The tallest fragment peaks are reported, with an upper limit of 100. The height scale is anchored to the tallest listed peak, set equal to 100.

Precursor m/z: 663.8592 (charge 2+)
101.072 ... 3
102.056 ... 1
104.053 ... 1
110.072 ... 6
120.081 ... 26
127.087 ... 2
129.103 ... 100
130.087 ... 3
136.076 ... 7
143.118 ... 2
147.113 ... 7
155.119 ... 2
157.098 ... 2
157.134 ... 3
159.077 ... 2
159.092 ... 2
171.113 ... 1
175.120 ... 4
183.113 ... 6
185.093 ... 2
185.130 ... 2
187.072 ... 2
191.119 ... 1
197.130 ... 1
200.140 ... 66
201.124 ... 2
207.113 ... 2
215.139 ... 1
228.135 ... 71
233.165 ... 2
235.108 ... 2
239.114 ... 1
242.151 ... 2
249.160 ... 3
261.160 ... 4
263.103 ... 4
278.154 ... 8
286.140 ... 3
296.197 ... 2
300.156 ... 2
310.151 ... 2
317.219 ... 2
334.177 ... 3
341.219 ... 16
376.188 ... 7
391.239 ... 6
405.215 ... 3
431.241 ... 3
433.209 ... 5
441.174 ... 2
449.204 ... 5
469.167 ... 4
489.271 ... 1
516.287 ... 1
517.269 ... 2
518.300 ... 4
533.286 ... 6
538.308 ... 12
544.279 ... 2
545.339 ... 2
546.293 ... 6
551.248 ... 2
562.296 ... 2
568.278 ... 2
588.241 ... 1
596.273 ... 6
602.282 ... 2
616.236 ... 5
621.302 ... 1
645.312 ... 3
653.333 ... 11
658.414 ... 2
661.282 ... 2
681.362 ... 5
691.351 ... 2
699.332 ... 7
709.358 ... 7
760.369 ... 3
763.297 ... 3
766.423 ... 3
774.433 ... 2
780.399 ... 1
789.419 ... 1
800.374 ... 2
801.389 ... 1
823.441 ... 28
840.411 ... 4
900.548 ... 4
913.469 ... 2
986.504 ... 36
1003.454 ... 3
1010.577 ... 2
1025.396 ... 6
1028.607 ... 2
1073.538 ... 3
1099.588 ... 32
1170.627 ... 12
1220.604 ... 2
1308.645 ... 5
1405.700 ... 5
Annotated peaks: 147.113 [y(1) +K], 278.154 [y(2) +M], 391.239 [y(3) +L], 538.308 [y(4) +F], 653.333 [y(5) +D], 766.423 [y(6) +I], 823.441 [y(7) +G], 986.504 [y(8) +Y], 1099.588 [y(9) +L], 1170.627 [y(10) +A], 157.098 [b(1) +(cam)-V], 228.135 [b(2) +A], 341.219 [b(3) +L], 789.419 [b(7)], 130.087 [y(1)-17], 129.103 [a(1)], 200.140 [a(2)], 143.118 [internal GI-28], 157.134 [internal AL-28], 171.113 [internal GI], 185.130 [internal AL], 233.165 [internal FL-28], 235.108 [internal DF-28], 261.160 [internal FL], 263.103 [internal DF], 286.140 [internal GID], 334.177 [internal LYG], 376.188 [internal IDF], 405.215 [internal ALYG], 433.209 [internal GIDF], 449.204 [internal YGID], 489.271 [internal IDFL], 104.053 [imm. M], 120.081 [imm. F], 136.076 [imm. Y]
Proposed sequence: (cam)-VALYGIDFLMK - 85%
Modifications: carbamidomethylation on the N-terminus; Elemental formula: C63H99N13O16S; Calculated mass: 1325.7053 Da; Share of listed intensity explained: 73%; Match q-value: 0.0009; Precursor neutral mass: 1325.704 Da; Order not shown by the fragments: none

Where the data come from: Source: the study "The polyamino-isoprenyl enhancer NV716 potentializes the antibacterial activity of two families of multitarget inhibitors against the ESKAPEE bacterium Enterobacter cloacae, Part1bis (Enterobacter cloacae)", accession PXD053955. Taxonomy: Enterobacter cloacae. Conditions of this sample: strain: ATCC 23355; material: cell lysate; extract: streptavidin enrichment of click-labelled proteins. The protein sample was treated with trypsin for digestion. What were the spectra measured on? Q Exactive Plus. Where isotope peaks gave a fragment's charge, it was converted to its singly charged m/z.